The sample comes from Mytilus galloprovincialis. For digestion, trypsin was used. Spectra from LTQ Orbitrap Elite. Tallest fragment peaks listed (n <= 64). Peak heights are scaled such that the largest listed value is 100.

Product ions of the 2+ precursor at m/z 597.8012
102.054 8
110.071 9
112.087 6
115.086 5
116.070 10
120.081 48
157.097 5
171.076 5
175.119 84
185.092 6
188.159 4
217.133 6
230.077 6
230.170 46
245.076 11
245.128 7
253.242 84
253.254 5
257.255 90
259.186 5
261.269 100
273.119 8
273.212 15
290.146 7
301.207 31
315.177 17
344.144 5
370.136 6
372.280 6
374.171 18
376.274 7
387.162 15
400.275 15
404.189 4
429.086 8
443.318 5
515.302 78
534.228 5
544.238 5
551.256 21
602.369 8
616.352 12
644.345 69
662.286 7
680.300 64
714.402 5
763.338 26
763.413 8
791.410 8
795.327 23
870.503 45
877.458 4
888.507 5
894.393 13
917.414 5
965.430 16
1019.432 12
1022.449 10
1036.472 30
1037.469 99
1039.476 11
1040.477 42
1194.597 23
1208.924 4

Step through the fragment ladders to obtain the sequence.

A precursor at m/z 597.8012 with charge 2+ means a neutral mass of 1193.588 Da.

The y ladder begins at 19.018 (water plus a proton) and is read from the C-terminus:
y1 175.119: +156.101 = R
y2 290.146: +115.027 = D
y3 404.189: +114.043 = N
y4 551.256: +147.067 = F
y5 680.300: +129.044 = E
y6 795.327: +115.027 = D
y7 894.393: +99.066 = V
Going from the last y ion to the whole peptide (MH+): 300.20 = A with the terminal +229.16

b ladder as read from the N-terminus, with a proton (1.007) as the base:
b1 301.207: +300.200 = A with the terminal +229.16
b2 400.275: +99.068 = V
b3 515.302: +115.027 = D
b4 644.345: +129.043 = E
b5 791.410: +147.065 = F
End of the b ladder to MH+ - H2O: 385.17 = residues not identified by this step

Result: (+229.16)-AVDEFNDR, 1193.588 Da (calculated).

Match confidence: secure, 99%
Peak assignments:
  175.119 y1
  515.302 b3
  644.345 b4
  680.300 y5
  120.081 imm. F
  230.170 intact tag
  301.207 b1
  1194.597 p
  795.327 y6
  551.256 y4
  387.162 y3-NH3
  273.212 a1
  400.275 b2
  894.393 y7
  616.352 a4
  102.054 imm. E
  763.413 a5
  791.410 b5
  273.119 y2-NH3
  290.146 y2
  662.286 y5-H2O
  112.087 imm. R-NH3
  372.280 a2
  344.144 internal VDE
  534.228 y4-NH3
  404.189 y3